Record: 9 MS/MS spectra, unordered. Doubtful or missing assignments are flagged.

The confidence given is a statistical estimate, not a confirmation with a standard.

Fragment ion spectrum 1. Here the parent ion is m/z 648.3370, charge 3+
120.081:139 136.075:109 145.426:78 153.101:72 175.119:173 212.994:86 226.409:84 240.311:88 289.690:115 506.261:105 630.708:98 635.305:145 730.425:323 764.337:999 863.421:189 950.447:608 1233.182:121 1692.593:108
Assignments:
175.119  y1
506.261  y4
635.305  y5
764.337  y6
863.421  y7
950.447  y8
730.425  b7-H2O
Putative IDs: {"LHPSLLSLMSVEETTER with an M+1 precursor": "good"}
Theoretical neutral mass: 1940.9877 Da; Precursor neutral mass: 1941.989 Da (M+1 peak)

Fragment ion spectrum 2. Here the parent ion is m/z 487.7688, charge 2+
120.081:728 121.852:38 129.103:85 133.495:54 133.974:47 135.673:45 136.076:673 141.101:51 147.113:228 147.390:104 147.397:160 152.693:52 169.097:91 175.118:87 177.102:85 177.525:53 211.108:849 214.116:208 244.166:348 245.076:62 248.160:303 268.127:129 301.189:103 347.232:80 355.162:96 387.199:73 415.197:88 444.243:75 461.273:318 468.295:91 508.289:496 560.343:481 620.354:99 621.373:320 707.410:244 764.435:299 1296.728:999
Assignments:
147.113  y1
248.160  y2
347.232  y3
461.273  y4
560.343  y5
707.410  y6
764.435  y7
211.108  b2
268.127  b3
415.197  b4
129.103  y1-H2O
444.243  y4-NH3
120.081  imm F
Putative IDs: {"LN[Ammonia-loss]GFVNVTK": "fair"}
Precursor neutral mass: 973.523 Da

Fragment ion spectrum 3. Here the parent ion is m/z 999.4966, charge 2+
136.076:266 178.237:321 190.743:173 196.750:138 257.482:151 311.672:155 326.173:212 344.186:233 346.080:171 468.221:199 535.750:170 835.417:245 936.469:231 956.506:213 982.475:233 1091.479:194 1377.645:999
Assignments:
835.417  y8
936.469  y9
1377.645  y13
344.186  b3
326.173  b3-H2O
136.076  imm Y
Putative IDs: {"ELTYLNNNVTTAETTNAK with an M+1 precursor": "tentative"}
Precursor neutral mass: 1996.979 Da (M+1 peak)

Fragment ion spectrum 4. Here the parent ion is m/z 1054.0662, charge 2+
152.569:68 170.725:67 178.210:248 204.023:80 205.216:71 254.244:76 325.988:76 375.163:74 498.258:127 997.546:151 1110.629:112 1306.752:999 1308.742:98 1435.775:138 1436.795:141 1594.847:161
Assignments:
997.546  y9
1110.629  y10
1306.752  y12
1435.775  y13
498.258  internal PLSAE
Putative IDs: {"AGSSPLSAEPVLAELALTHSR with an M+1 precursor": "tentative"}
Precursor neutral mass: 2106.118 Da (M+1 peak)

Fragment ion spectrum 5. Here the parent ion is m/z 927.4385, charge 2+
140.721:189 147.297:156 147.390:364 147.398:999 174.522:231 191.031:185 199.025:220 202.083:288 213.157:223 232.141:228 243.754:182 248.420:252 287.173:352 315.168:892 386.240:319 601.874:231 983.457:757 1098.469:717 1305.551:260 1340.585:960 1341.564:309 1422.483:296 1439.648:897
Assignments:
232.141  y2
983.457  y9
1098.469  y10
1340.585  y12
1439.648  y13
202.083  b3
315.168  b4
287.173  a4
Putative IDs: {"SGGLVVNQDSSDLYGEGR with an M+1 precursor": "good"}
Theoretical neutral mass: 1851.8599 Da; Protein: DNA 3'-5' helicase (LOC113497133, A0A7E5VVF8); Species: Trichoplusia ni; Precursor neutral mass: 1852.862 Da (M+1 peak)

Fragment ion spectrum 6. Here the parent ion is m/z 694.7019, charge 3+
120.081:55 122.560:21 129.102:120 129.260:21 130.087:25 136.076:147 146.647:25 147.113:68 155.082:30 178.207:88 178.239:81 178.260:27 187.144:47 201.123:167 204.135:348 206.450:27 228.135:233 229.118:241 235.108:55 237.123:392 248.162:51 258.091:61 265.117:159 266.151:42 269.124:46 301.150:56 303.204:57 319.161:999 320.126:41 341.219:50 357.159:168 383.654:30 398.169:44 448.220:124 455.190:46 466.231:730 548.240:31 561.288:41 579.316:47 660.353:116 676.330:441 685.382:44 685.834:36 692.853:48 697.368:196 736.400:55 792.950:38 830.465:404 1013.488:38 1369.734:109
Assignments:
147.113  y1
204.135  y2
303.204  y3
561.288  y5
660.353  y6
830.465  y8
228.135  b2
341.219  b3
697.368  b6
129.102  y1-H2O
130.087  y1-NH3
269.124  internal PGN
357.159  internal PC[Carbamidomethyl]V
398.169  internal PGNE
455.190  internal PGNEG
Putative IDs: {"VQLPC[Carbamidomethyl]VPGNEGVGIVEEVGK with an M+2 precursor": "fair", "VQLPC[Carbamidomethyl]VPGN[Deamidated]EGVGIVEEVGK with an M+1 precursor": "speculative"}
The extra dalton could be deamidation or an isotope peak.
Protein: Enoyl-[acyl-carrier-protein] reductase, mitochondrial (LOC113500303, A0A7E5W9G5); Species: Trichoplusia ni; Precursor neutral mass: 2081.084 Da (M+2 peak)

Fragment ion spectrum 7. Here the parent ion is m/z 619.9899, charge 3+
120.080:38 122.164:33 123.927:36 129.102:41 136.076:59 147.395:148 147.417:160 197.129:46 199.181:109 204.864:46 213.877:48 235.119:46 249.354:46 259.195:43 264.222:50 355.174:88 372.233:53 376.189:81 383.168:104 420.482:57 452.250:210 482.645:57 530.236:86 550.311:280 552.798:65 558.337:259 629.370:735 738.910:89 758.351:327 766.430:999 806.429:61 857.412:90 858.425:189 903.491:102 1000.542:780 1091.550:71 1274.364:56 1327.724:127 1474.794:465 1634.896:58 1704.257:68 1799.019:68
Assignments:
558.337  y5
629.370  y6
766.430  y7
903.491  y8
452.250  y8^2+
1000.542  y9
550.311  y10^2+
1327.724  y12
1474.794  y13
806.429  y14^2+
383.168  b4
530.236  b5
758.351  b7
857.412  b8
355.174  a4
197.129  internal VP
235.119  internal PH
376.189  internal FID
120.080  imm F
Putative IDs: {"TSGHFIDVPHHAVNIGR with an M+1 precursor": "firm"}
Theoretical neutral mass: 1855.9442 Da; Precursor neutral mass: 1856.948 Da (M+1 peak)

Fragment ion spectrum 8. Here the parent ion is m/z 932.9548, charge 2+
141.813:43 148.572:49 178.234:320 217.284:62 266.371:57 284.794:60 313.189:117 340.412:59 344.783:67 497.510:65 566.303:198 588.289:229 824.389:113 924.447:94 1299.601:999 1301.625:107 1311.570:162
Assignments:
566.303  y5
1311.570  y13
313.189  b3
1299.601  b13
824.389  b16^2+
924.447  p-NH3^2+
Putative IDs: {"LAQLQAQHGGTGDPNHAK and a sodium ion in place of a proton (+21.982 Da), position not fixed by the fragments": "tentative"}
Precursor neutral mass: 1863.895 Da

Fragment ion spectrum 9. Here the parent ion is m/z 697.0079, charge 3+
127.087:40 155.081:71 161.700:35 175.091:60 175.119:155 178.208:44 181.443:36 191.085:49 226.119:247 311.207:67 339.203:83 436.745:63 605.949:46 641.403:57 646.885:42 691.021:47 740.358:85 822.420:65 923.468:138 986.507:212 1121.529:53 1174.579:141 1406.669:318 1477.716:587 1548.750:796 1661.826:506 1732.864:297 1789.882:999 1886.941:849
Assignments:
175.119  y1
986.507  y8
1406.669  y12
1477.716  y13
1548.750  y14
1661.826  y15
1732.864  y16
1789.882  y17
1886.941  y18
822.420  y15-H2O^2+
175.091  a2
127.087  internal PG-CO
155.081  internal PG
226.119  internal APG
339.203  internal PGAL
Putative IDs: {"MAPGALAAGTFN[Deamidated]DRTNPLDR": "good"}
Theoretical neutral mass: 2088.0058 Da; Protein: Sterol carrier protein 2 (LOC113497353, A0A7E5VWG5); Species: Trichoplusia ni; Precursor neutral mass: 2088.002 Da

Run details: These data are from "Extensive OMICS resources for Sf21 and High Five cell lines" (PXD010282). Species listed for the study: Spodoptera frugiperda and Trichoplusia ni. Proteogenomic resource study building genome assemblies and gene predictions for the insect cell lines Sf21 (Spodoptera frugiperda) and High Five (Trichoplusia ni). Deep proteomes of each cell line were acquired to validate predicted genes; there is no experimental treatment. Proteins were subjected to digestion with trypsin. Processing: isotope clusters collapsed and converted to charge 1; other peaks left as measured.